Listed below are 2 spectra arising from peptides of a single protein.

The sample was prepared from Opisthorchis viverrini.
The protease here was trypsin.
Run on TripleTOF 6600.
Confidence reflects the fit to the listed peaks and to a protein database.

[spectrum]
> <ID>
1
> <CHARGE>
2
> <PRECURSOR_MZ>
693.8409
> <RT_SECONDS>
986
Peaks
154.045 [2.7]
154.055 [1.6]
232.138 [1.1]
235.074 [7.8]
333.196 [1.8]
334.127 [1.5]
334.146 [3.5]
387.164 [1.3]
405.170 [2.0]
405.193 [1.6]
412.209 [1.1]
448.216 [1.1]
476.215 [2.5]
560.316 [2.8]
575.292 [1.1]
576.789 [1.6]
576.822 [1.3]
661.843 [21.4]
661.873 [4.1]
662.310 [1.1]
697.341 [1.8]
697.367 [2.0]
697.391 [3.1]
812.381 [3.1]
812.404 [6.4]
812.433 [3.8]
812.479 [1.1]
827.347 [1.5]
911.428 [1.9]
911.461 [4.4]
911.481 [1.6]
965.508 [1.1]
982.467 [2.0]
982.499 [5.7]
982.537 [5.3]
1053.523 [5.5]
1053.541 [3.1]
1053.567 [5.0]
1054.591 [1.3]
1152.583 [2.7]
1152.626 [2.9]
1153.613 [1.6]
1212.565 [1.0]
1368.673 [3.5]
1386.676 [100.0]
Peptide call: SM[Oxidation]VAAVDHNLTGR 0.99
Fragment ions:
y2 232.138
b2 235.074
b3 334.146
b4-H2O 387.164
b5 476.215
y5 560.316
b6 575.292
precursor-CH4SO 2+ 661.843
y6 697.367
y7 812.404
y8 911.461
y9 982.499
y10 1053.541
y11 1152.626
b12 1212.565
precursor 1386.676

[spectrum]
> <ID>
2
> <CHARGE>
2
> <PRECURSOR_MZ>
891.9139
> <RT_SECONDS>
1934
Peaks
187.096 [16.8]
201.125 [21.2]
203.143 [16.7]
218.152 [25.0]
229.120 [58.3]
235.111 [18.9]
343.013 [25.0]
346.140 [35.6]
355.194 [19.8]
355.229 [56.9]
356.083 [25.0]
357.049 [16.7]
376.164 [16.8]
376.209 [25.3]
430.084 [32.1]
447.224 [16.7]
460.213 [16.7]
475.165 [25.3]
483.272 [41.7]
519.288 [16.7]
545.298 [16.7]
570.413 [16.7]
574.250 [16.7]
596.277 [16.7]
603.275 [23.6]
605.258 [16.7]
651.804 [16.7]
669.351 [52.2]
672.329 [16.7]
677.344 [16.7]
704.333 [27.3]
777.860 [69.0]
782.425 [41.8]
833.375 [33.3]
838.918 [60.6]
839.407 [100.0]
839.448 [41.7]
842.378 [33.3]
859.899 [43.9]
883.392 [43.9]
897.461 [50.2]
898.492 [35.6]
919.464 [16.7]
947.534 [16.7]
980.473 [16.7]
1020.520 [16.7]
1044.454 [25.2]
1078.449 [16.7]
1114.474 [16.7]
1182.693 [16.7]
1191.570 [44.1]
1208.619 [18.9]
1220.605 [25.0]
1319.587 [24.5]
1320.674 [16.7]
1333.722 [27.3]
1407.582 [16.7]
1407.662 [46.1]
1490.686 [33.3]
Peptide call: VEFSEFM[Oxidation]DLWQHAK 0.99
Fragment ions:
a2 201.125
y2 218.152
b2 229.120
y4 483.272
b5-H2O 574.250
y9 2+ 596.277
y10-H2O 2+ 651.804
y5 669.351
y11-CH4SO 2+ 672.329
y11 2+ 704.333
y12 2+ 777.860
y6 782.425
y13-H2O 2+ 833.375
y13 2+ 842.378
precursor-NH3 2+ 883.392
y7 897.461
b9 1114.474
y9 1191.570
y11 1407.662

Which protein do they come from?
Calpain family cysteine protease (T265_14214, A0A074ZHY8).

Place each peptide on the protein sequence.
SMVAAVDHNLTGR (633-645), VEFSEFMDLWQHAK (646-659).

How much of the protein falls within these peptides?
27 of its 756 residues (4%).